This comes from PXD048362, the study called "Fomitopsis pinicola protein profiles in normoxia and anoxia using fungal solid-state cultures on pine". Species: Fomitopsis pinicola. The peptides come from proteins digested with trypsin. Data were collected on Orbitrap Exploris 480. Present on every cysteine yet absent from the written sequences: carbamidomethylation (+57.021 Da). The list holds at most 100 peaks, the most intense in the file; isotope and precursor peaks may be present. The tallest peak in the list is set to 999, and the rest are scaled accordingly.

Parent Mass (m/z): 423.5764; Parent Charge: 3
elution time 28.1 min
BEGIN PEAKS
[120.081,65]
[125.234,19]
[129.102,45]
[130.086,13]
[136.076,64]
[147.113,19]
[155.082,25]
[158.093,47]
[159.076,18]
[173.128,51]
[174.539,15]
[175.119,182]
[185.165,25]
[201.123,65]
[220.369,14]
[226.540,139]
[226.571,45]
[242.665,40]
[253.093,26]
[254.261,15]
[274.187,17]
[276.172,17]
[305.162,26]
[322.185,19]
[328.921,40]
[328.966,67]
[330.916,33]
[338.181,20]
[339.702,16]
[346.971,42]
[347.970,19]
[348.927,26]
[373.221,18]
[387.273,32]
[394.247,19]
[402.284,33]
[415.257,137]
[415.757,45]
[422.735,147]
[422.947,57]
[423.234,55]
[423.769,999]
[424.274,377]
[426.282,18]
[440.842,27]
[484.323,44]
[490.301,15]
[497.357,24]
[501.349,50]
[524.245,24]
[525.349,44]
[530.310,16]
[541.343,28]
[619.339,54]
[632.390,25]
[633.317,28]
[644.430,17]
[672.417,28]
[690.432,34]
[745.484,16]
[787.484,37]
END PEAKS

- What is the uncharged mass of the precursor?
  1267.707 Da, which is the difference m/z − 1.00728 multiplied by 3.

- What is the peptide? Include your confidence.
  #1 SLHDAIMVVKR | 0.99

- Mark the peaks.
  {"158.093": "y1-NH3", "173.128": "a2", "175.119": "y1", "201.123": "b2", "242.665": "y4-NH3++", "338.181": "b3", "402.284": "y3", "484.323": "y4-NH3", "501.349": "y4", "524.245": "b5", "632.390": "y5"}